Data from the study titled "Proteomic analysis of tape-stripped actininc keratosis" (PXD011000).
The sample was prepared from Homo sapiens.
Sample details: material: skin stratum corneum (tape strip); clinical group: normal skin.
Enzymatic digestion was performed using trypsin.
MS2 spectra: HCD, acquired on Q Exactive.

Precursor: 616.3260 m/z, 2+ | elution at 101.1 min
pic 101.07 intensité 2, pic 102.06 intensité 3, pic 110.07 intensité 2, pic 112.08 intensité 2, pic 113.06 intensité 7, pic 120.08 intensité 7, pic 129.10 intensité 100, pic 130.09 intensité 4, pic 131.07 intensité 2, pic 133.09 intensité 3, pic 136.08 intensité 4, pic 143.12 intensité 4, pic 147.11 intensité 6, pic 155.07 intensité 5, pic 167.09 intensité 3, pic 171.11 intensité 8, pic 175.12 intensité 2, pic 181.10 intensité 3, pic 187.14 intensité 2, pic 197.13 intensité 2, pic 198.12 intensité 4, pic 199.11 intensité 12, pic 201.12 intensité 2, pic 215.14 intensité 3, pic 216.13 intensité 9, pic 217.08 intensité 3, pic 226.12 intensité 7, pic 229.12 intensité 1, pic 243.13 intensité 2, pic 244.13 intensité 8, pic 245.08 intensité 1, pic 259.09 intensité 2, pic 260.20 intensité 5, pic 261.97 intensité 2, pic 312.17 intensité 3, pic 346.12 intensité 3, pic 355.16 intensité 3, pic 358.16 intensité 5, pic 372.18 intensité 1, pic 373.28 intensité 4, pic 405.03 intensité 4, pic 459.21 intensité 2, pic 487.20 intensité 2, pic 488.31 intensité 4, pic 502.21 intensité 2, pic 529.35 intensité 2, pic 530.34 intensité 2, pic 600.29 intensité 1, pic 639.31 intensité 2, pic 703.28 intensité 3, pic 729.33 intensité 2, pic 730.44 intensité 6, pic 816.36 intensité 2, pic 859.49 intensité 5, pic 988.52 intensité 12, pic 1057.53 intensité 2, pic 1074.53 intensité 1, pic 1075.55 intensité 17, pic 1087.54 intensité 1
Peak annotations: a1 at 129.10 | y9 at 1075.55 | y8 at 988.52 | a2 at 216.13 | b2 at 244.13 | b2-H2O at 226.12 | y6 at 730.44 | y1 at 147.11 | y7 at 859.49 | y2 at 260.20 | internal-IED at 358.16 | y3 at 373.28 | y1-NH3 at 130.09 | y4 at 488.31 | internal-EI-CO at 215.14 | b3-H2O at 355.16 | imm. E at 102.06 | internal-SEE at 346.12 | internal-SE at 217.08 | internal-EIED at 487.20 | b4 at 502.21 | internal-SEEI at 459.21 | internal-EI at 243.13 | internal-EE at 259.09 | internal-DI-CO at 201.12 | internal-ED at 245.08 | internal-EEI at 372.18 | internal-DI at 229.12
Peptide: [Carbamidomethyl]-VSEEIEDIIK
ID confidence: 85%
Mods: carbamidomethylation on the N-terminus
Calculated monoisotopic mass: 1230.6343 Da
Mass error: +2.5 ppm
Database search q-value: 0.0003
Source protein: Gamma-glutamylcyclotransferase (GGCT, O75223)
Protein's organism: Homo sapiens